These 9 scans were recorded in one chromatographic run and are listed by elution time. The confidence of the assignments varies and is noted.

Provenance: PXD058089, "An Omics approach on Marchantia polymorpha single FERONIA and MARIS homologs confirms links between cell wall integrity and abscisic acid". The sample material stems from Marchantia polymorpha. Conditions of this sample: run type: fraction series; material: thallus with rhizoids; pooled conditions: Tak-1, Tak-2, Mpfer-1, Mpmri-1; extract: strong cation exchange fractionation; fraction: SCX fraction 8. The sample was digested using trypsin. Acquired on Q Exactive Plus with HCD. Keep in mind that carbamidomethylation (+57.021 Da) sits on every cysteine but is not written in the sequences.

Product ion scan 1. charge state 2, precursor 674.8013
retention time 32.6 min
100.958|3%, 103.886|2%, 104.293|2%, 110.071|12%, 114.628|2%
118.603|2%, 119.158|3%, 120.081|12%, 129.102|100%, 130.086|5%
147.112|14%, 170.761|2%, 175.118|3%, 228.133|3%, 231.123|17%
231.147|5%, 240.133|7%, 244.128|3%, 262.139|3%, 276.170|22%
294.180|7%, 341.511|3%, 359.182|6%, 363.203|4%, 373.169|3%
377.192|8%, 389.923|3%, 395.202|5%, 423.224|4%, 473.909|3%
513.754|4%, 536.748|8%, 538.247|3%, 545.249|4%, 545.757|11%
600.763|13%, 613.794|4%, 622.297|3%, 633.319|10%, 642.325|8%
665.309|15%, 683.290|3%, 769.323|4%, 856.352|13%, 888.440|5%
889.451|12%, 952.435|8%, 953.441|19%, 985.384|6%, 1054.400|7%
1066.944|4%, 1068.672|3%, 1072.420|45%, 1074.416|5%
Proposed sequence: FKSESACDEFK with an M+1 precursor - very high
Monoisotopic mass: 1346.5813 Da; Backbone bonds with an ion: 9 of 10; Protein's organism: Marchantia polymorpha; Neutral mass: 1347.588 Da (M+1 peak)
Fragment annotation: 147.112: y1+, 294.180: y2+, 423.224: y3+, 538.247: y4+, 769.323: y6+, 856.352: y7+, 985.384: y8+, 1072.420: y9+, 600.763: y10++, 276.170: b2+, 363.203: b3+, 1054.400: b9+, 129.102: y1-H2O+, 130.086: y1-NH3+, 120.081: immonium F

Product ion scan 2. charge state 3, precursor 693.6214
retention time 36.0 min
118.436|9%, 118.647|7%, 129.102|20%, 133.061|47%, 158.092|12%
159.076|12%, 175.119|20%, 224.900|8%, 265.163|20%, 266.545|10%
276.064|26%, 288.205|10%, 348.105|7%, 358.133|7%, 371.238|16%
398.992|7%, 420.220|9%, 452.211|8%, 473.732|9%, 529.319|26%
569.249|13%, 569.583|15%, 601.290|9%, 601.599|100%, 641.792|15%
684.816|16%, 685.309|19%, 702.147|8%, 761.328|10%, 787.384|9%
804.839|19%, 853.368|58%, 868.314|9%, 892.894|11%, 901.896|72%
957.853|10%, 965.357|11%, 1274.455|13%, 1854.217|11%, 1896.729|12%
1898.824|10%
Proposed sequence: DCPPSFSCSSDGHDPTRR with an M+1 precursor - high
Monoisotopic mass: 2076.8378 Da; Backbone bonds with an ion: 6 of 17; Protein's organism: Marchantia polymorpha; Neutral mass: 2077.842 Da (M+1 peak)
Fragment annotation: 175.119: y1+, 529.319: y4+, 265.163: y4++, 761.328: y13++, 804.839: y14++, 853.368: y15++, 569.249: y15+++, 901.896: y16++, 601.599: y16+++, 276.064: b2+, 158.092: y1-NH3+, 892.894: y16-H2O++, 569.583: y15+++ iso1

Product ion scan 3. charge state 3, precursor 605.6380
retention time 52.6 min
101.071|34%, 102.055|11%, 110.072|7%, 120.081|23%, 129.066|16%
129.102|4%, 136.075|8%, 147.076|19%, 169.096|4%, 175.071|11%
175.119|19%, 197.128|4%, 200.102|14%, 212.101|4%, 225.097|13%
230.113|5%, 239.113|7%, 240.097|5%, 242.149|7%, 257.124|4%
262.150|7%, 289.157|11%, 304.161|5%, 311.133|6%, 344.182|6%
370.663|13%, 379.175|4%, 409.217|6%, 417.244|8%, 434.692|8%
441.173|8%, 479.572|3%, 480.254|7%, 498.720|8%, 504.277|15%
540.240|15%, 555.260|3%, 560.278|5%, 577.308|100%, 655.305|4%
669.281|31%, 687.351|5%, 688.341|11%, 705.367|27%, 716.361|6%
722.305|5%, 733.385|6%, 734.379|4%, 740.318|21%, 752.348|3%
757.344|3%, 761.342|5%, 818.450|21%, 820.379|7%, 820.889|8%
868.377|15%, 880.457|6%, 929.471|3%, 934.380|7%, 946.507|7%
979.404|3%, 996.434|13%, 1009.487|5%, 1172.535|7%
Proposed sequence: SHSEVEAQQLQPAFSR with an M+1 precursor - high
Monoisotopic mass: 1812.8755 Da; Backbone bonds with an ion: 13 of 15; Neutral mass: 1813.892 Da (M+1 peak)
Fragment annotation: 175.119: y1+, 262.150: y2+, 409.217: y3+, 480.254: y4+, 577.308: y5+, 289.157: y5++, 705.367: y6+, 818.450: y7+, 946.507: y8+, 225.097: b2+, 441.173: b4+, 540.240: b5+, 669.281: b6+, 740.318: b7+, 370.663: b7++, 868.377: b8+, 434.692: b8++, 996.434: b9+, 498.720: b9++, 555.260: b10++, 820.379: b15++, 560.278: y5-NH3+, 688.341: y6-NH3+, 344.182: y6-H2O++, 722.305: b7-H2O+, 979.404: b9-NH3+, 169.096: internal-PA, 200.102: internal-AQ, 242.149: internal-QL, 257.124: internal-QQ, 101.071: immonium Q, 102.055: immonium E, 110.072: immonium H, 120.081: immonium F

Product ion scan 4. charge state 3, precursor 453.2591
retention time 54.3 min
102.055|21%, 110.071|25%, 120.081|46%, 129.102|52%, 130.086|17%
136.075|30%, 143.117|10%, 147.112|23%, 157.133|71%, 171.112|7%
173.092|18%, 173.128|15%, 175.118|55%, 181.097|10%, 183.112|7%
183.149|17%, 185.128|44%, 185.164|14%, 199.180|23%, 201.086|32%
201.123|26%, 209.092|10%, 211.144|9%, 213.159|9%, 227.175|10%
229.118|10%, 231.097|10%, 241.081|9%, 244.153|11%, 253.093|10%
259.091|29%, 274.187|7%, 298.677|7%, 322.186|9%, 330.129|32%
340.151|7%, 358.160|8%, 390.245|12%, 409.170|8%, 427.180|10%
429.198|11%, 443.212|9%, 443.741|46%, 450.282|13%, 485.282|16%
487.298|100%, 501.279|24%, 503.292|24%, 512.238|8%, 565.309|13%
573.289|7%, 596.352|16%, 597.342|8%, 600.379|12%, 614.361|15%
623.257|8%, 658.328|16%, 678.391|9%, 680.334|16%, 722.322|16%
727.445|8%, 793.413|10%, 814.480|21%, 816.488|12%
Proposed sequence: unassigned
Neutral mass: 1356.755 Da

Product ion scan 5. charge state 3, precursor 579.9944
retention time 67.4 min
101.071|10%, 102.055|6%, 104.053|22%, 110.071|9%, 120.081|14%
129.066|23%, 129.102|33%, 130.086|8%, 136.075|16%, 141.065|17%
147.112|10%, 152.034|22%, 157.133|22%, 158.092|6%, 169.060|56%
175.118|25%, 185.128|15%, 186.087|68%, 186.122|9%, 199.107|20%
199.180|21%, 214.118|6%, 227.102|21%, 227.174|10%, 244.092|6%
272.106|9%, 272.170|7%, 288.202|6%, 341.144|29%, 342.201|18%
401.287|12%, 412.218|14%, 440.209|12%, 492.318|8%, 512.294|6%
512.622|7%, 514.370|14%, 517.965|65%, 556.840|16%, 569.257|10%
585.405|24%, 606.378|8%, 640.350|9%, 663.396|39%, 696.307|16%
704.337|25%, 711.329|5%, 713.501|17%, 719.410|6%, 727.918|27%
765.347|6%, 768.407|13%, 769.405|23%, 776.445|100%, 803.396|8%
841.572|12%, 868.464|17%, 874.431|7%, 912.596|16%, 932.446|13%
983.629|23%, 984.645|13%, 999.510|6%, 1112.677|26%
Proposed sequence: GQPENVEAAQKALLIR with an M+1 precursor - very high
Monoisotopic mass: 1735.9581 Da; Backbone bonds with an ion: 13 of 15; Protein's organism: Marchantia polymorpha; Neutral mass: 1736.961 Da (M+1 peak)
Fragment annotation: 175.118: y1+, 288.202: y2+, 401.287: y3+, 514.370: y4+, 585.405: y5+, 713.501: y6+, 912.596: y8+, 983.629: y9+, 492.318: y9++, 1112.677: y10+, 556.840: y10++, 606.378: y11++, 663.396: y12++, 727.918: y13++, 776.445: y14++, 517.965: y14+++, 186.087: b2+, 719.410: y13-NH3++, 169.060: b2-NH3+, 158.092: a2+, 157.133: internal-AL-CO, 185.128: internal-AL, 186.122: internal-NV-CO, 199.107: internal-PE-CO, 199.180: internal-LL-CO, 214.118: internal-NV, 227.102: internal-PE, 227.174: internal-LL, 244.092: internal-EN, 341.144: internal-PEN, 440.209: internal-PENV, 569.257: internal-PENVE, 101.071: immonium Q, 102.055: immonium E

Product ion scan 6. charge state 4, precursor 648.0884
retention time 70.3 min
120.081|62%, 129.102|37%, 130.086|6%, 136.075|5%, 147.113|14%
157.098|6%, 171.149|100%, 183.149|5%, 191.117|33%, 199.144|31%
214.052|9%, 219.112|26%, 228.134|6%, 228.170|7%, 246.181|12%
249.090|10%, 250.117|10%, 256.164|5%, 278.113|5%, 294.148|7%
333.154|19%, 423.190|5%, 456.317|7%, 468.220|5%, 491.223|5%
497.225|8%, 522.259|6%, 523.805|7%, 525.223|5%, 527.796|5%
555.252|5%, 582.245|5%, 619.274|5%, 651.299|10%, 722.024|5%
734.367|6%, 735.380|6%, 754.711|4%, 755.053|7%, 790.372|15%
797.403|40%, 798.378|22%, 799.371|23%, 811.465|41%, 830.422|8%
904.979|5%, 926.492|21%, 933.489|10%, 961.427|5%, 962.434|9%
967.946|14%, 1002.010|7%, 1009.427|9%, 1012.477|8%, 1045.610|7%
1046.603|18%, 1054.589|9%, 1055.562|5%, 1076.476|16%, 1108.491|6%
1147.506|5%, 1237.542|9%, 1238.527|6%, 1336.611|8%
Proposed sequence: VVGAVCHGPCGLVEVKDPSGNPIVK with an M+1 precursor - very high
Monoisotopic mass: 2587.3251 Da; Backbone bonds with an ion: 13 of 24; Protein's organism: Marchantia polymorpha; Neutral mass: 2588.324 Da (M+1 peak)
Fragment annotation: 147.113: y1+, 246.181: y2+, 456.317: y4+, 811.465: y8+, 926.492: y9+, 1054.589: y10+, 527.796: y10++, 904.979: y17++, 933.489: y18++, 1002.010: y19++, 754.711: y21+++, 797.403: y23+++, 830.422: y24+++, 199.144: b2+, 256.164: b3+, 129.102: y1-H2O+, 130.086: y1-NH3+, 1076.476: b11-H2O+, 171.149: a2+, 228.170: a3+, 157.098: internal-VG, 228.134: internal-VGA

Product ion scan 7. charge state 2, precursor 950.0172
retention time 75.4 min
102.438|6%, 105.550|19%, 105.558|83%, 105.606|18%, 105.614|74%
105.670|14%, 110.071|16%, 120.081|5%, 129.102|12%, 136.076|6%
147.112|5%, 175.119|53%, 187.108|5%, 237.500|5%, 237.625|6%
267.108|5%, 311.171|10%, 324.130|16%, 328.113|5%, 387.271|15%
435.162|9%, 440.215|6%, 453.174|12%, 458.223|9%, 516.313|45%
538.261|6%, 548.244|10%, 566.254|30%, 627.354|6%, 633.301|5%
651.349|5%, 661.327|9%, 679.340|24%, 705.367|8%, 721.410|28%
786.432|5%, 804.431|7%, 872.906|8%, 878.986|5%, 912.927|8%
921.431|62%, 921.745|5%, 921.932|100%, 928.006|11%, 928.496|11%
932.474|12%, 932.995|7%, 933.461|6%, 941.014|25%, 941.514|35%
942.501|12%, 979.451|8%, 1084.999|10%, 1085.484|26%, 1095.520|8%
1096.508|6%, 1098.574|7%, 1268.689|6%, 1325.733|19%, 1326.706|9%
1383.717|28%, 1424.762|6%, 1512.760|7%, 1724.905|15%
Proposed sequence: AASVEVGGLTLNRDEIVR - high
Monoisotopic mass: 1898.0221 Da; Mass error: -1.2 ppm; Backbone bonds with an ion: 6 of 17; Protein's organism: Marchantia polymorpha; Neutral mass: 1898.020 Da
Fragment annotation: 175.119: y1+, 387.271: y3+, 516.313: y4+, 721.410: y13++, 878.986: y16++, 458.223: b5+, 1268.689: b13+, 1383.717: b14+, 1512.760: b15+, 1724.905: b17+, 311.171: b4-H2O+, 440.215: b5-H2O+, 941.014: parent-H2O++, 941.514: parent-H2O++ iso1

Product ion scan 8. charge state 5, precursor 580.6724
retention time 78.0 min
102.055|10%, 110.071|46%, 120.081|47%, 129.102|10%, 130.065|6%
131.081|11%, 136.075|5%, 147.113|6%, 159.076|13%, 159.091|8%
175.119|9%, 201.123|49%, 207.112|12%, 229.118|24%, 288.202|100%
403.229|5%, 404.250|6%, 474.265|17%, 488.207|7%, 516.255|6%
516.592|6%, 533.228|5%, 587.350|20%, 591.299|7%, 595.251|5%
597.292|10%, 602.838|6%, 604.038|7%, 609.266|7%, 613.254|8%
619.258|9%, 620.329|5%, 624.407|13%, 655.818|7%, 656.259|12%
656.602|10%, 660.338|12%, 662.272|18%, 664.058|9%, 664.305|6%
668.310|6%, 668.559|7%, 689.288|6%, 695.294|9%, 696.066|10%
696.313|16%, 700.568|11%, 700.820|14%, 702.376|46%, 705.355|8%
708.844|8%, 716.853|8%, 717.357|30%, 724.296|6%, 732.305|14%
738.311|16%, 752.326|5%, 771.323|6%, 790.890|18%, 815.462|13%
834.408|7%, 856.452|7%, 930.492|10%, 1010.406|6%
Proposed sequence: VEEEHQIEDWGHVEGGHDIDIADLR with an M+1 precursor - very high
Monoisotopic mass: 2897.3216 Da; Backbone bonds with an ion: 15 of 24; Neutral mass: 2898.326 Da (M+1 peak)
Fragment annotation: 175.119: y1+, 288.202: y2+, 403.229: y3+, 474.265: y4+, 587.350: y5+, 702.376: y6+, 815.462: y7+, 930.492: y8+, 591.299: y11++, 655.818: y12++, 705.355: y13++, 516.255: y14+++, 597.292: y16+++, 229.118: b2+, 752.326: b6+, 695.294: b18+++, 201.123: a2+, 102.055: immonium E, 110.071: immonium H, 159.091: immonium W, 516.592: y14+++ iso1

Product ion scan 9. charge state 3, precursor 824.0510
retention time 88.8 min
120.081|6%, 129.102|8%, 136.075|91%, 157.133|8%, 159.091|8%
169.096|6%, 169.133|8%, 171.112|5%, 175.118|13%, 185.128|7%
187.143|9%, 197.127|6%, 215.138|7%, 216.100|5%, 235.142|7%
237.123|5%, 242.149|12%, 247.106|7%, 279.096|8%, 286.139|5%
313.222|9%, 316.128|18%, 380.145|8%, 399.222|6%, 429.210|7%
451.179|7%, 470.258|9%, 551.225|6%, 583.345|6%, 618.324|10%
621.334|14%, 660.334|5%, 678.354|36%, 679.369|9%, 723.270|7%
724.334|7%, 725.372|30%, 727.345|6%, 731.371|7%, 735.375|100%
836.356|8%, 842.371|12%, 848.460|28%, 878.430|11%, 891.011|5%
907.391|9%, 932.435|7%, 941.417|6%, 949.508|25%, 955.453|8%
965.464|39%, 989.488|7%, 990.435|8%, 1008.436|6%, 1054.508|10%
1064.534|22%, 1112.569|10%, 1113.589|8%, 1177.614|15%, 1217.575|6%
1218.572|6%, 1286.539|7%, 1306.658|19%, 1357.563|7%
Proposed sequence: YGGCLGDLATYDAYTLGGPYSVR with an M+1 precursor - very high
Monoisotopic mass: 2468.1318 Da; Backbone bonds with an ion: 13 of 22; Protein's organism: Marchantia polymorpha; Neutral mass: 2469.131 Da (M+1 peak)
Fragment annotation: 175.118: y1+, 621.334: y5+, 678.354: y6+, 735.375: y7+, 848.460: y8+, 949.508: y9+, 1112.569: y10+, 551.225: b5+, 723.270: b7+, 836.356: b8+, 907.391: b9+, 1008.436: b10+, 1286.539: b12+, 1357.563: b13+, 990.435: b10-H2O+, 157.133: internal-LA-CO, 171.112: internal-LG, 185.128: internal-LA, 187.143: internal-TL-CO, 197.127: internal-TL-H2O, 215.138: internal-TL, 279.096: internal-YD, 286.139: internal-LGD, 380.145: internal-TYD, 399.222: internal-LGDL, 451.179: internal-ATYD, 136.075: immonium Y